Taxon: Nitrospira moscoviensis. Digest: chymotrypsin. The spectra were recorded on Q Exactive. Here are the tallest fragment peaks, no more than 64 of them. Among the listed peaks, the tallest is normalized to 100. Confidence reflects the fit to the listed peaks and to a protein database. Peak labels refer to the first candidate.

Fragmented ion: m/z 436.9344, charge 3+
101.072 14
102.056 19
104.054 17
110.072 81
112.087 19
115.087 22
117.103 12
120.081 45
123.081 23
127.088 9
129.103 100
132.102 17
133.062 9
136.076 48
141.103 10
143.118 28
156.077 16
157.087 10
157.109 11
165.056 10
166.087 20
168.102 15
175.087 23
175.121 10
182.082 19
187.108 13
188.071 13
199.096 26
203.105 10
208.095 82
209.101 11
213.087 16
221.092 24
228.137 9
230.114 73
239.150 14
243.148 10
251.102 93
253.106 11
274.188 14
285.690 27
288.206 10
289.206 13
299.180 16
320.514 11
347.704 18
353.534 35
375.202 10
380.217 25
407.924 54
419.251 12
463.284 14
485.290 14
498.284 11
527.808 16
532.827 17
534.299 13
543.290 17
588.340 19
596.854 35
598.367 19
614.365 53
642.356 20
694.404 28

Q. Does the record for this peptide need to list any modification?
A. No, there is none to report.

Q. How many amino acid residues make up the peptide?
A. Residues: 11.

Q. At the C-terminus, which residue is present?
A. Serine (S)

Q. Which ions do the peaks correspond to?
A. Imm-Q = 101.07 | Imm-R-NH3 = 112.09 | y2 = 203.11 | b2 = 228.14 | b4 2+ = 243.15 | y5-NH3 2+ = 299.18 | y6-NH3 2+ = 347.70 | y8 2+ = 463.28 | b4 = 485.29 | y4-NH3 = 498.28 | y9-NH3 2+ = 532.83 | y10-NH3 2+ = 596.85 | b5 = 598.37 | y6-NH3 = 694.40

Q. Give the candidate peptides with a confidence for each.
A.
1. VQRTLPVRRPS, probability 99%

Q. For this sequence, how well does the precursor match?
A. Calc. m/z 436.9335, error +2.1 ppm.

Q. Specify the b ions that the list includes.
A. b2, b4 and b5.

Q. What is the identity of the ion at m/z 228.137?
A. The identity of the m/z 228.137 peak is b2: the first 2 residues (VQ), charge 1+.

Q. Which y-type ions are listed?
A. y2 and y8.